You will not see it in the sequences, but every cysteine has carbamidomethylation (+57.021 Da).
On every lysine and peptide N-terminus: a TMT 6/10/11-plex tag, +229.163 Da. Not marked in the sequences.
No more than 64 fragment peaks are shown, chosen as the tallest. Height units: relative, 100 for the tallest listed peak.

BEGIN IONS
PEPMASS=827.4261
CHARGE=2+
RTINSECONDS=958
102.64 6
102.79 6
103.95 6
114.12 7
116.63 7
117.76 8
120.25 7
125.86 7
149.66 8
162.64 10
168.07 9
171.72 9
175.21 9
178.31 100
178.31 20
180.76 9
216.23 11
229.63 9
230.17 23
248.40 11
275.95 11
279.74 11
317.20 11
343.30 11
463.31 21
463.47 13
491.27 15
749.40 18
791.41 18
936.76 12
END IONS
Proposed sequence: SSSASAANGNDSK (85%); alternatively other (15%)
Modifications: only the fixed ones
Calculated monoisotopic mass: 1652.8371 Da
Explained intensity: 25%
Backbone bonds with an ion: 5 of 12
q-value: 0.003
Precursor neutral mass: 1652.838 Da
Specificity: one end was not made by the enzyme
Fragment ions: 230.17: tag ion | 463.31: y2 | 749.40: y5 | 791.41: b7 | 491.27: b3 | 317.20: b1

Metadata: Sample species: Mus musculus. Jejunal tissue lysed by bead-beating, trypsin digested, TMT 6-plex labelled, C18 nanoLC 120 min gradient, Orbitrap Fusion Lumos with MS2 and MS3 (SPS) acquisition. Recorded for this sample: material: jejunal tissue. Cleaved with trypsin. Measured on Orbitrap Fusion Lumos (HCD).